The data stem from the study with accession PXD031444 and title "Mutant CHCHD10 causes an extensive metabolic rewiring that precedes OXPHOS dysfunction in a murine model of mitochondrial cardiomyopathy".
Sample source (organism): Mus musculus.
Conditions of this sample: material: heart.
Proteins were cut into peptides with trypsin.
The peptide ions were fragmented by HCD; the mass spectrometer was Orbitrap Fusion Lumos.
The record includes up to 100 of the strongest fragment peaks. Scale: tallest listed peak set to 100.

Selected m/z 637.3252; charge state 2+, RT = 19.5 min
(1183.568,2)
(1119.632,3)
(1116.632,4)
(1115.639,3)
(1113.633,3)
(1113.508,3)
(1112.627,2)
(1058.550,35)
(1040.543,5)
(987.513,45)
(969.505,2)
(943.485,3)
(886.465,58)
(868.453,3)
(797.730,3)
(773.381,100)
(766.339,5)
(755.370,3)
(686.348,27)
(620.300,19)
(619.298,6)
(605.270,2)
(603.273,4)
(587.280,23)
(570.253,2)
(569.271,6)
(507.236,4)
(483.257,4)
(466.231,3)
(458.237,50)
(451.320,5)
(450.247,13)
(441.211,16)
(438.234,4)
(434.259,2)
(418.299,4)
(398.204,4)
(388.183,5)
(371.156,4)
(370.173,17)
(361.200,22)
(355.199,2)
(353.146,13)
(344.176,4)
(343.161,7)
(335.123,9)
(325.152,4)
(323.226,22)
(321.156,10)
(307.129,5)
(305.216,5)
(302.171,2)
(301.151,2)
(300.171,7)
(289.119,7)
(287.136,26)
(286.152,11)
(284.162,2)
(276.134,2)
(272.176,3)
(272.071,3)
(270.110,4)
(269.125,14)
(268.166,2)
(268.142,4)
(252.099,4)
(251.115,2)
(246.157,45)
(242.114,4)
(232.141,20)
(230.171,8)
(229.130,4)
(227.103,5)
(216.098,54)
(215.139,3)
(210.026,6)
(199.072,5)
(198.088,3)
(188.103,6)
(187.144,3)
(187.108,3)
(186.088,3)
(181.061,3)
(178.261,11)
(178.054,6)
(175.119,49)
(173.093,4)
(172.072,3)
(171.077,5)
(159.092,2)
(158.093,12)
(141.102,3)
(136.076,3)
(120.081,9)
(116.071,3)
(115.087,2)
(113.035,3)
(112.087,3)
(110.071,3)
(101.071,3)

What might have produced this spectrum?
1. TNATLSVEPEGR - 0.99

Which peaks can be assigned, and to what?
112.087 [imm. R-17], 158.093 [y1-17], 173.093 [internal-AT], 175.119 [y1], 186.088 [internal-NA], 187.108 [internal-SV], 187.144 [internal-TL-28], 188.103 [a2], 198.088 [b2-18], 199.072 [b2-17], 215.139 [internal-TL], 216.098 [b2], 227.103 [internal-EP], 232.141 [y2], 269.125 [b3-18], 270.110 [b3-17], 284.162 [internal-TLS-18], 287.136 [b3], 302.171 [internal-TLS], 370.173 [b4-18], 371.156 [b4-17], 388.183 [b4], 441.211 [y4-17], 458.237 [y4], 483.257 [b5-18], 569.271 [y5-18], 570.253 [y5-17], 587.280 [y5], 686.348 [y6], 755.370 [y7-18], 773.381 [y7], 868.453 [y8-18], 886.465 [y8], 969.505 [y9-18], 987.513 [y9], 1040.543 [y10-18], 1058.550 [y10]